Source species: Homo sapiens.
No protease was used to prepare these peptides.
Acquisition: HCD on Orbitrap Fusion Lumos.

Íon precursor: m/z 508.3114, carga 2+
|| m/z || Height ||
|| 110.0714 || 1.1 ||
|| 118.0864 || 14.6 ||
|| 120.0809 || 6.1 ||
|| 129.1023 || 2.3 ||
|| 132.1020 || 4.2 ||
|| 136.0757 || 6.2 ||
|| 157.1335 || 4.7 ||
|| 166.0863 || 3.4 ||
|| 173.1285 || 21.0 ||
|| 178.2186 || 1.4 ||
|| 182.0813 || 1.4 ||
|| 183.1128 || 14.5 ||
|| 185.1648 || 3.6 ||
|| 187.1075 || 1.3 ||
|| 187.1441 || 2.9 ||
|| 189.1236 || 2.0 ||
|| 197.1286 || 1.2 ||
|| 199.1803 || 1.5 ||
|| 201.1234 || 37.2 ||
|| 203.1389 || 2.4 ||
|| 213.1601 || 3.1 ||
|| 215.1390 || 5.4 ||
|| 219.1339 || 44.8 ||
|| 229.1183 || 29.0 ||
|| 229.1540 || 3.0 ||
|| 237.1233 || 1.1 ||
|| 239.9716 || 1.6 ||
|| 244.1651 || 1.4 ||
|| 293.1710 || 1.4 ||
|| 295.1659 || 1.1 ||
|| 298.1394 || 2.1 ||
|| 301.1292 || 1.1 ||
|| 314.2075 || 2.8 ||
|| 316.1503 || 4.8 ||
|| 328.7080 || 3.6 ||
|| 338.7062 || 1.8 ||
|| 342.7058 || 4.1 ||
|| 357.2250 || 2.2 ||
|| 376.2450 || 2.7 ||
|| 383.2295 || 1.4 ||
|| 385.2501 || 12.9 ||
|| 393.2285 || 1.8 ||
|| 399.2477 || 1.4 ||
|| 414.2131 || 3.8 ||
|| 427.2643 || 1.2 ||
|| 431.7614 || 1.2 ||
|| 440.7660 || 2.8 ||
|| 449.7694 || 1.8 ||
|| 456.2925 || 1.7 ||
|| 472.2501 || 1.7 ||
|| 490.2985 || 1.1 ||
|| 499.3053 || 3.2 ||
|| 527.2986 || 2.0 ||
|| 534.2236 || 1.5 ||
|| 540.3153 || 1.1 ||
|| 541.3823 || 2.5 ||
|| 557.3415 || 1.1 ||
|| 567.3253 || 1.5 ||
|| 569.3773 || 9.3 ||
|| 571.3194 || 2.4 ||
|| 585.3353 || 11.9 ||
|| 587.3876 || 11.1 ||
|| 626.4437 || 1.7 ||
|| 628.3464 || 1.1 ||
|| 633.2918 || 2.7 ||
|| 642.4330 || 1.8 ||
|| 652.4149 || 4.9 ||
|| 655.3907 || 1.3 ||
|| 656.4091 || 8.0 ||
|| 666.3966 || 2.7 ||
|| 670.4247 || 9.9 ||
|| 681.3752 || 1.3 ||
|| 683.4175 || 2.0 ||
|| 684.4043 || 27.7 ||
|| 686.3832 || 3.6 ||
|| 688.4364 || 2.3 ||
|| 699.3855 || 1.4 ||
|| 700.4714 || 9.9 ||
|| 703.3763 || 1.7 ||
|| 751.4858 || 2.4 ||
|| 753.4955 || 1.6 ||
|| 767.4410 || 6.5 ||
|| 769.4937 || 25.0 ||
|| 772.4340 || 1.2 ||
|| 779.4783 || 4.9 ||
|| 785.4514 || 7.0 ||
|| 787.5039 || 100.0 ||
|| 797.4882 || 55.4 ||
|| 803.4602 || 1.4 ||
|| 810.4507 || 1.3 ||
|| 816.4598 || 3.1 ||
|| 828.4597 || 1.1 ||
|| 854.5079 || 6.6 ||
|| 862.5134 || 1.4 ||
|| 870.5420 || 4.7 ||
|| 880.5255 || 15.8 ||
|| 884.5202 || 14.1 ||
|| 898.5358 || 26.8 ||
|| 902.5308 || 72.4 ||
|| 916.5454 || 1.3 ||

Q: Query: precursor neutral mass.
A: The expression (m/z − 1.00728) × 2 evaluates to 1014.608 Da.

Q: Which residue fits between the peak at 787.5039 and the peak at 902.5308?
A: Between the peaks lies a gap of 115.0269, matching aspartate (D), for which the residue mass is 115.0269.

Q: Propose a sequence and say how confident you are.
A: LDSLRVLTV 99%

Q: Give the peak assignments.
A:
y1: 118.0864
int. VL-28: 185.1648
int. LT-28: 187.1441
int. LT-18: 197.1286
a2: 201.1234
int. VL: 213.1601
int. LT: 215.1390
y2: 219.1339
b2: 229.1183
b5^2: 293.1710
b3-18: 298.1394
y3-18: 314.2075
b3: 316.1503
b6^2: 342.7058
int. SLR: 357.2250
y7-18^2: 385.2501
b7^2: 399.2477
b8-18^2: 440.7660
b8^2: 449.7694
int. SLRV: 456.2925
int. DSLR: 472.2501
precursor-18^2: 499.3053
a5: 557.3415
b5-18: 567.3253
y5-18: 569.3773
b5: 585.3353
y5: 587.3876
a6: 656.4091
b6-18: 666.3966
b6: 684.4043
y6: 700.4714
y7-18: 769.4937
b7-18: 779.4783
y7: 787.5039
b7: 797.4882
a8: 870.5420
b8-18: 880.5255
y8-18: 884.5202
b8: 898.5358
y8: 902.5308

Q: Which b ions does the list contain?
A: b2, b3, b5, b6, b7 and b8.

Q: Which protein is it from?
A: WD repeat and FYVE domain-containing protein 3 (WDFY3, Q8IZQ1), residues 2117 to 2125.

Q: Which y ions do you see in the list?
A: y1, y2, y5, y6, y7 and y8.

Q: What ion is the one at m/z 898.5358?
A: That's b8 at m/z 898.5358, in other words the first 8 residues (LDSLRVLT), charge 1+.